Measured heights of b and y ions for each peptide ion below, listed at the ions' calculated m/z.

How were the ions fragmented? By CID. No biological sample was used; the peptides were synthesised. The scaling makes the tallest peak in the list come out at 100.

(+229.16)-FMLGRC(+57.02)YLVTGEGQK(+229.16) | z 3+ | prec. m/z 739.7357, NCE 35
345.703 3 (y4++); 374.214 3 (y5++); 376.276 66 (y1); 377.239 31 (b1); 417.747 12 (b5++); 424.737 5 (y6++);
474.272 11 (y7++); 497.762 6 (b6++); 504.334 14 (y2); 508.279 15 (b2); 561.356 97 (y3); 579.294 34 (b7++);
612.345 8 (y9++); 621.363 40 (b3); 635.836 89 (b8++); 678.385 15 (b4); 685.370 94 (b9++); 690.398 46 (y4);
692.361 12 (y10++); 747.420 42 (y5); 764.404 28 (b11++); 770.411 5 (y11++); 798.922 17 (y12++); 828.926 100 (b12++);
834.486 8 (b5); 848.468 88 (y6); 855.464 26 (y13++); 857.436 28 (b13++); 921.466 71 (b14++); 947.536 26 (y7);
994.516 63 (b6); 1060.620 8 (y8); 1157.580 5 (b7); 1223.683 3 (y9); 1270.664 11 (b8); 1369.732 12 (b9);
1383.714 5 (y10); 1470.780 3 (b10); 1527.801 2 (b11); 1656.844 3 (b12)

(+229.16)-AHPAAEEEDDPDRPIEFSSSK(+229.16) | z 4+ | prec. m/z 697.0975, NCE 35
301.207 5 (b1); 303.682 10 (b4++); 319.190 2 (y4++); 339.200 6 (b5++); 376.276 26 (y1); 392.724 3 (y5++);
403.722 10 (b6++); 438.266 26 (b2); 463.308 42 (y2); 468.243 21 (b7++); 497.938 2 (y11+++); 532.764 21 (b8++);
550.340 48 (y3); 554.923 3 (b13+++); 562.313 3 (y8++); 574.623 2 (y13+++); 587.274 5 (b14+++); 590.278 23 (b9++);
606.356 6 (b4); 624.969 11 (b15+++); 637.372 26 (y4); 640.364 6 (y9++); 647.791 60 (b10++); 660.651 2 (y15+++);
667.983 66 (b16+++); 677.393 5 (b5); 717.006 53 (b17+++); 746.404 100 (y11++); 753.831 3 (b12++); 775.027 8 (b19+++);
783.375 26 (y19+++); 784.440 10 (y5); 803.917 27 (y12++); 806.436 5 (b6); 831.881 13 (b13++); 861.431 29 (y13++);
913.483 3 (y6); 925.952 26 (y14++); 935.478 2 (b7); 936.950 24 (b15++); 990.473 15 (y15++); 1001.471 66 (b16++);
1054.995 8 (y16++); 1075.005 21 (b17++); 1090.513 15 (y17++); 1118.521 3 (b18++); 1123.620 2 (y8); 1294.575 2 (b10)

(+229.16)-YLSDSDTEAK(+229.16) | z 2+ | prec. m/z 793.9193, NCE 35
376.276 13 (y1); 393.234 26 (b1); 447.313 33 (y2); 506.318 17 (b2); 541.264 1 (y8++); 576.355 8 (y3);
593.350 13 (b3); 597.806 1 (y9++); 677.403 78 (y4); 708.377 100 (b4); 879.462 74 (y6); 910.436 70 (b6);
994.489 14 (y7); 1011.483 6 (b7); 1081.521 37 (y8); 1140.526 21 (b8); 1194.605 26 (y9); 1211.563 11 (b9)

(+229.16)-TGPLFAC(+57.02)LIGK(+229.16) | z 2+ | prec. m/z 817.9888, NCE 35
331.218 21 (b1); 376.276 20 (y1); 388.239 24 (b2); 433.297 100 (y2); 485.292 2 (b3); 546.381 48 (y3);
598.376 34 (b4); 624.373 3 (y9++); 652.884 1 (y10++); 659.465 28 (y4); 745.445 73 (b5); 890.533 74 (y6);
976.512 28 (b7); 1037.602 40 (y7); 1089.596 39 (b8); 1150.686 4 (y8); 1202.681 62 (b9); 1247.738 34 (y9);
1259.702 17 (b10); 1304.760 55 (y10)

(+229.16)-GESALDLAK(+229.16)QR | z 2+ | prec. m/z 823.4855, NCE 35
287.192 1 (b1); 416.234 10 (b2); 422.782 6 (y5++); 503.266 6 (b3); 536.837 2 (y7++); 574.303 9 (b4);
615.872 12 (y9++); 660.435 6 (y3); 672.400 4 (b9++); 680.393 1 (y10++); 687.387 11 (b5); 731.473 12 (y4);
736.430 12 (b10++); 802.414 100 (b6); 844.557 90 (y5); 915.498 5 (b7); 959.584 10 (y6); 986.536 5 (b8);
1072.668 7 (y7); 1143.705 9 (y8); 1230.737 12 (y9); 1343.793 2 (b9); 1359.779 2 (y10); 1471.852 10 (b10)

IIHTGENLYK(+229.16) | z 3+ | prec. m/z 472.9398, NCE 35
188.642 1 (y1++); 233.145 4 (b4++); 261.655 5 (b5++); 270.173 33 (y2++); 326.715 7 (y3++); 364.234 2 (b3);
376.276 100 (y1); 383.198 11 (b7++); 439.740 96 (b8++); 448.258 5 (y5++); 465.282 11 (b4); 521.272 50 (b9++);
522.303 11 (b5); 527.293 5 (y7++); 539.339 99 (y2); 595.822 2 (y8++); 651.346 5 (b6); 652.423 6 (y3);
765.389 18 (b7); 766.466 8 (y4); 878.473 20 (b8)

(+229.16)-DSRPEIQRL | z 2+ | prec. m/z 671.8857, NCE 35
345.197 12 (b1); 378.224 1 (y6++); 416.262 3 (y3); 499.791 100 (y8++); 528.288 3 (b7++); 529.346 10 (y4);
588.330 5 (b3); 606.338 38 (b8++); 755.441 15 (y6); 814.426 6 (b5); 998.574 8 (y8); 1055.568 2 (b7)

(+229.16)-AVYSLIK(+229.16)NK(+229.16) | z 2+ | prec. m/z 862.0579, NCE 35
301.207 35 (b1); 376.276 27 (y1); 400.276 51 (b2); 480.834 5 (y4++); 490.319 35 (y2); 537.376 6 (y5++);
563.339 42 (b3); 580.892 20 (y6++); 617.402 18 (b7++); 650.371 51 (b4); 662.424 24 (y7++); 674.424 42 (b8++);
711.958 45 (y8++); 763.455 64 (b5); 847.577 100 (y3); 876.539 32 (b6); 960.661 71 (y4); 1073.745 33 (y5);
1160.777 71 (y6); 1233.797 47 (b7); 1323.840 79 (y7); 1347.840 25 (b8); 1422.908 33 (y8)

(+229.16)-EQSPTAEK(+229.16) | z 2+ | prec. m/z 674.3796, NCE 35
339.205 7 (y4++); 359.213 43 (b1); 376.276 53 (y1); 387.732 3 (y5++); 431.248 5 (y6++); 487.271 50 (b2);
505.318 16 (y2); 574.303 75 (b3); 576.355 26 (y3); 677.403 1 (y4); 772.404 9 (b5); 774.456 100 (y5);
843.441 20 (b6); 861.488 52 (y6); 972.484 66 (b7); 989.547 24 (y7)